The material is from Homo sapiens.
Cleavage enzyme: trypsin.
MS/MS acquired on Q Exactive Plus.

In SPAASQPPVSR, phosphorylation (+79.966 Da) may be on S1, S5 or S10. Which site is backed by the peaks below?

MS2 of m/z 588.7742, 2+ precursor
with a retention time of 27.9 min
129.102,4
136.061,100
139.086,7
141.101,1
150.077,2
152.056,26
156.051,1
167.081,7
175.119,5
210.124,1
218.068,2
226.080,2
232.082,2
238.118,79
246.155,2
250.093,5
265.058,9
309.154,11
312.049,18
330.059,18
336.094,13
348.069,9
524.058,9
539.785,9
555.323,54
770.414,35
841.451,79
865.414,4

It is S1, and not S5, that fits b3 at 336.094, y7 at 770.414 and y8 at 841.451. Ion evidence (y5 at 555.323, y7 at 770.414 and y8 at 841.451) fits S1, not S10. S1 is the site: S[+79.9663]PAASQPPVSR.

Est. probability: 99%
Peak labels: b3-H3PO4 238.118 | y8 841.451 | y5 555.323 | y7 770.414 | b3 336.094 | b4-H3PO4 309.154 | p-H3PO4^2 539.785 | b2 265.058 | b2-H3PO4 167.081 | y1 175.119